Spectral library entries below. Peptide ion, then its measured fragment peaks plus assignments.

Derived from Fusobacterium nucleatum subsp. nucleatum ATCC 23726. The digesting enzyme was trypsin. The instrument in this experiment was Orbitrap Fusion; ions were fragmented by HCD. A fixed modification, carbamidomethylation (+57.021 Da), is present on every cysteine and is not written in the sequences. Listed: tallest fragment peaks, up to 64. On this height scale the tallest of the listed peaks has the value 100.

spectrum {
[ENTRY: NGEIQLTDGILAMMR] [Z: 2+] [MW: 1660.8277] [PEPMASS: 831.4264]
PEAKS
> 1361.732 | 18 = y12
> 1273.680 | 14
> 1272.680 | 11
> 1248.647 | 48 = y11
> 1231.625 | 25 = y11-NH3
> 1230.636 | 12 = y11-H2O
> 1216.675 | 10
> 1120.588 | 67 = y10
> 1115.643 | 10
> 1102.575 | 32 = y10-H2O
> 1007.504 | 79 = y9
> 989.492 | 47 = y9-H2O
> 918.454 | 19
> 906.455 | 34 = y8
> 804.425 | 13
> 803.435 | 13
> 791.429 | 81 = y7
> 621.323 | 20 = y5
> 618.318 | 13
> 617.327 | 31
> 559.293 | 14
> 541.282 | 10
> 531.297 | 18
> 514.270 | 10
> 508.238 | 16 = y4
> 504.243 | 23
> 457.249 | 10
> 446.208 | 17
> 428.198 | 13
> 418.212 | 11
> 414.199 | 12 = b4
> 412.257 | 34
> 375.200 | 30
> 370.212 | 12
> 369.178 | 15
> 358.173 | 10
> 355.161 | 10
> 326.208 | 25
> 315.167 | 13
> 307.166 | 22
> 302.154 | 23
> 301.115 | 100 = b3
> 299.172 | 65
> 284.088 | 18 = b3-NH3
> 274.104 | 10 = int. TDG
> 261.157 | 18
> 258.145 | 54
> 251.103 | 10
> 242.150 | 20 = int. IQ
> 240.135 | 11
> 228.135 | 29
> 227.176 | 12 = int. IL
> 213.124 | 14
> 201.124 | 21
> 200.140 | 13
> 199.181 | 26 = int. IL-CO
> 197.129 | 10
> 189.069 | 10
> 187.071 | 11 = int. GE
> 175.119 | 26 = y1
> 173.458 | 17
> 173.449 | 22
> 172.072 | 44 = b2
> 147.113 | 11
}
Conf.: good, 90%

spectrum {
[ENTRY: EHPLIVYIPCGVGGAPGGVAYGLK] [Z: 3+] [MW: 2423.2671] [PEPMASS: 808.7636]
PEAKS
> 1202.653 | 17 = y14
> 1059.567 | 61
> 1058.563 | 33
> 1046.567 | 53 = y12
> 990.546 | 15 = y11 iso1
> 989.546 | 13 = y11
> 965.549 | 44 = b8
> 960.503 | 26
> 891.534 | 52
> 889.467 | 12
> 877.459 | 21
> 861.486 | 100 = y9
> 852.465 | 50 = b7
> 848.424 | 11
> 776.382 | 10
> 764.433 | 18 = y8
> 735.339 | 12
> 689.401 | 38 = b6
> 671.390 | 11 = b6-H2O
> 634.395 | 15
> 620.311 | 16
> 590.332 | 28 = b5
> 586.362 | 15 = int. PLIVY
> 551.321 | 23 = y5
> 521.310 | 18
> 489.269 | 19
> 480.284 | 22 = y4
> 477.247 | 16 = b4
> 477.200 | 12
> 443.213 | 13
> 431.246 | 21 = y9++
> 423.298 | 14 = int. PLIV
> 414.182 | 14 = int. PCGV
> 386.187 | 21
> 382.210 | 13 = int. PGGVA
> 378.131 | 38
> 374.241 | 23
> 351.204 | 13
> 324.229 | 22 = int. PLI
> 317.219 | 17 = y3
> 315.113 | 37 = int. PCG
> 314.172 | 47
> 311.173 | 14 = int. PGGV
> 288.204 | 17
> 283.177 | 10
> 273.136 | 10
> 267.110 | 21 = b2
> 263.104 | 14
> 258.092 | 27
> 249.099 | 10 = b2-H2O
> 244.166 | 11
> 243.135 | 18
> 235.108 | 23
> 230.096 | 15
> 229.119 | 13
> 224.104 | 18
> 215.140 | 20
> 211.145 | 25
> 201.124 | 18
> 201.088 | 11
> 197.129 | 15
> 185.129 | 37
> 183.150 | 24
> 157.134 | 16
}
Conf.: firm, 99%

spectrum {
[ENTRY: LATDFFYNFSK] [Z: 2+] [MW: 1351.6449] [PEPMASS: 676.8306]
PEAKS
> 1238.642 | 11
> 1168.534 | 11 = y9
> 1067.485 | 9 = y8
> 1052.576 | 13
> 989.539 | 9
> 952.460 | 22 = y7
> 850.507 | 12
> 805.391 | 36 = y6
> 749.369 | 8
> 737.423 | 33
> 658.322 | 41 = y5
> 624.337 | 32
> 537.305 | 9
> 495.258 | 29 = y4
> 478.231 | 9 = y4-NH3
> 425.183 | 22 = int. FYN
> 410.173 | 11 = int. DFF
> 381.215 | 27 = y3
> 364.152 | 21 = int. TDF
> 351.204 | 38
> 346.141 | 10 = int. TDF-H2O
> 333.214 | 12
> 327.146 | 10
> 311.140 | 10
> 300.156 | 11
> 295.145 | 11
> 283.145 | 17
> 278.115 | 16
> 277.119 | 15
> 272.177 | 12
> 267.150 | 12
> 263.103 | 12
> 255.150 | 9
> 249.124 | 25
> 246.182 | 9
> 243.134 | 12
> 235.108 | 19
> 234.145 | 26 = y2
> 231.113 | 16
> 229.094 | 12
> 227.176 | 16
> 221.129 | 13
> 217.082 | 22
> 215.139 | 10
> 204.135 | 21
> 201.124 | 10
> 199.181 | 29
> 187.144 | 10
> 187.087 | 10
> 187.072 | 15
> 185.129 | 51 = b2
> 176.107 | 15
> 173.452 | 30
> 171.113 | 22
> 171.077 | 9
> 159.092 | 82
> 159.077 | 9
> 157.134 | 62 = a2
> 147.113 | 41 = y1
> 143.118 | 11
> 136.076 | 25 = immonium Y
> 130.086 | 26 = y1-NH3
> 129.102 | 44 = y1-H2O
> 120.081 | 100 = immonium F
}
Conf.: firm, 99%